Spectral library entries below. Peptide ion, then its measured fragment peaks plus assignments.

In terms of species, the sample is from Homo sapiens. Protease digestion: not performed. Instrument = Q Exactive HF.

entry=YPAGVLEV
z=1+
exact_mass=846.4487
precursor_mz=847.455
mass,intensity [%],label
70.066,100,imm(P)
325.186,90,PAGV internal
460.255,78,a5
297.192,53,
226.118,47,PAG internal
389.181,37,b4
261.123,34,b2
488.249,29,b5
136.076,27,imm(Y)
86.097,26,imm(L/I)
438.270,25,PAGVL internal
233.128,25,a2
243.132,21,
169.097,21,
361.187,19,a4
573.342,16,a6
72.081,14,imm(V)
81.034,14,
332.161,13,b3
112.051,13,
86.060,13,
229.118,12,y2-H2O
410.275,12,
567.312,12,PAGVLE internal
228.134,10,AGV internal
443.230,9,
65.763,9,
270.180,9,GVL internal
601.333,8,b6
314.149,7,
684.389,7,y7
556.312,7,
287.175,7,
171.077,6,
141.102,6,
127.087,6,
315.169,5,
215.139,5,
84.045,5,imm(E-H2O)
143.082,5,
120.081,5,
247.128,5,y2
730.375,4,b7
115.087,4,
225.159,4,
341.218,4,AGVL internal
539.318,4,
342.204,4,y3-H2O
152.056,4,
136.062,4,
399.221,3,GVLE internal
84.081,3,
129.102,3,
213.160,3,
155.081,3,
157.097,3,
339.201,3,
470.245,3,
183.112,3,
408.221,3,
702.374,2,
457.240,2,
68.050,2,
126.055,2,
$$$$
P(correct): 0.99